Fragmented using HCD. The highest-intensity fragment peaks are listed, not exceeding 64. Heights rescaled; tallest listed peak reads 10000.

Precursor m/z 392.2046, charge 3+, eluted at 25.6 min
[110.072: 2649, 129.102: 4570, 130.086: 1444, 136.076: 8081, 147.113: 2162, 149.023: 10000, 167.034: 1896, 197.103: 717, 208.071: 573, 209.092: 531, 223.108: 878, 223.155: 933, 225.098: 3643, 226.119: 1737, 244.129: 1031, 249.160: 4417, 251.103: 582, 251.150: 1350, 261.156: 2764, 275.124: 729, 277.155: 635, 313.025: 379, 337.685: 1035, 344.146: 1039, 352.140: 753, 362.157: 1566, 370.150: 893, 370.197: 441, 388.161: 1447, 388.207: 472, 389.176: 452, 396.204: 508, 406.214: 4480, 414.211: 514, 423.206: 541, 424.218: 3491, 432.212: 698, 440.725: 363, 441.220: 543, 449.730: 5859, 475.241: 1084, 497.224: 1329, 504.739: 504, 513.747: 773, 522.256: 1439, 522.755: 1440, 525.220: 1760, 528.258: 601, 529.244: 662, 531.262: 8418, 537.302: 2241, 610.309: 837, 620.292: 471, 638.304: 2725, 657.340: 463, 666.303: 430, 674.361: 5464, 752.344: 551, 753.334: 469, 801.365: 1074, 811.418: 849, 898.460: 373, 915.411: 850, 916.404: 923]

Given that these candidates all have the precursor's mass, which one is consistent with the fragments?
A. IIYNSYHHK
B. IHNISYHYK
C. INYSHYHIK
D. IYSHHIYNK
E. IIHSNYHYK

D, IYSHHIYNK.

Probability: 0.99
Ion assignments: 110.072 is H immonium, 129.102 is y1-H2O, 130.086 is y1-NH3, 136.076 is Y immonium, 147.113 is y1, 197.103 is int(SH-CO), 223.108 is int(YS-CO), 223.155 is int(HI-CO), 225.098 is int(SH), 244.129 is y2-NH3, 249.160 is a2, 251.103 is int(YS), 251.150 is int(HI), 261.156 is y2, 275.124 is int(HH), 277.155 is b2, 337.685 is y5++, 344.146 is int(SHH-H2O), 362.157 is int(SHH), 370.150 is int(YSH-H2O), 388.161 is int(YSH), 388.207 is int(HHI), 406.214 is y6++, 414.211 is int(HIY), 424.218 is y3, 440.725 is y7-H2O++, 441.220 is y7-NH3++, 449.730 is y7++, 475.241 is int(SHHI), 522.256 is y8-H2O++, 522.755 is y8-H2O++ M+1, 525.220 is int(YSHH), 528.258 is int(HIYN), 531.262 is y8++, 537.302 is y4, 610.309 is a5, 620.292 is b5-H2O, 638.304 is b5, 657.340 is y5-NH3, 674.361 is y5, 811.418 is y6, 898.460 is y7